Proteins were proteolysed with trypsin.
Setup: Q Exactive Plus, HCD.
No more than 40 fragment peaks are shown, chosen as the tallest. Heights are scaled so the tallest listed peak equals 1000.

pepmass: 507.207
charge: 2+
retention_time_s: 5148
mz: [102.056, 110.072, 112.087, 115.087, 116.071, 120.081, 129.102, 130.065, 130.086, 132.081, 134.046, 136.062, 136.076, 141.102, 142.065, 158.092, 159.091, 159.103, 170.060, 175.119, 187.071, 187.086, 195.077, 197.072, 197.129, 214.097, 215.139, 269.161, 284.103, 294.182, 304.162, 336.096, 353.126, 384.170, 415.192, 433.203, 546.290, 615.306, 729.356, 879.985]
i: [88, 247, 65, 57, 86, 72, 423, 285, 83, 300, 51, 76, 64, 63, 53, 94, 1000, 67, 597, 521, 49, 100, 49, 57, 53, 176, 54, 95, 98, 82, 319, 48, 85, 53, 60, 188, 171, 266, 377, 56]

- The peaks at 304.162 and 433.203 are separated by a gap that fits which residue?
  Observed difference: 129.041. Matching residue: glutamate (E). Residue mass: 129.043.

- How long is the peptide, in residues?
  Length: 7 residues.

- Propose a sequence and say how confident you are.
  WNS[Phospho]IEER (prob. 0.99)

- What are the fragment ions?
  159.091 imm(W) | 175.119 y1 | 729.356 y6-H3PO4 | 304.162 y2 | 615.306 y5-H3PO4 | 433.203 y3 | 546.290 y4 | 284.103 b2-NH3 | 158.092 y1-NH3 | 102.056 imm(E) | 112.087 imm(R-NH3) | 415.192 y3-H2O

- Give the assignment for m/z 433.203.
  The ion observed at m/z 433.203 is y3. It represents the last 3 residues (EER), charge 1+.

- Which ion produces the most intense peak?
  The ion imm(W) accounts for m/z 159.091: the immonium ion of tryptophan.